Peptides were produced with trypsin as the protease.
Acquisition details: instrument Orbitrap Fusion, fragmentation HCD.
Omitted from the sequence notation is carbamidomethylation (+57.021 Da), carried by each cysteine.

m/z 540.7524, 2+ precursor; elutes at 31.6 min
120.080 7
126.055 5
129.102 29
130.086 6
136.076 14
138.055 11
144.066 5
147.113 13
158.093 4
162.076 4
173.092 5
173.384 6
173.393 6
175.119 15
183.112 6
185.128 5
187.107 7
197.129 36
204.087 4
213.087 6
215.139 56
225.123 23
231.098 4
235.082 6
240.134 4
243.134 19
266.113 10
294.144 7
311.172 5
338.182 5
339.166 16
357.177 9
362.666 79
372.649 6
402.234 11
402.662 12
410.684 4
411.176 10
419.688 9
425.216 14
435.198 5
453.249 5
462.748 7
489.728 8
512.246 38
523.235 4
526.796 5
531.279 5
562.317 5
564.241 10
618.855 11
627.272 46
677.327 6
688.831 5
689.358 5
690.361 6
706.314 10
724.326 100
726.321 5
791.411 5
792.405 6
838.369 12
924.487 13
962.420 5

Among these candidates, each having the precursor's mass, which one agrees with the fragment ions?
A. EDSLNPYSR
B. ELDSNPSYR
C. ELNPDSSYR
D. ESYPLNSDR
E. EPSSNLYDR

It's C: ELNPDSSYR. Matched fragment ions of the b and y series: 2 for A, 6 for B, 11 for C, 1 for D and 1 for E.

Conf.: very strong, 99%
Peak assignments: immonium Y at 136.076 | y1-NH3 at 158.093 | y1 at 175.119 | int. PD at 213.087 | a2 at 215.139 | b2-H2O at 225.123 | b2 at 243.134 | y2 at 338.182 | b3-H2O at 339.166 | b3 at 357.177 | y6^2+ at 362.666 | y7-H2O^2+ at 410.684 | y7-NH3^2+ at 411.176 | y7^2+ at 419.688 | y3 at 425.216 | y4 at 512.246 | y5 at 627.272 | y6-H2O at 706.314 | y6 at 724.326 | y7 at 838.369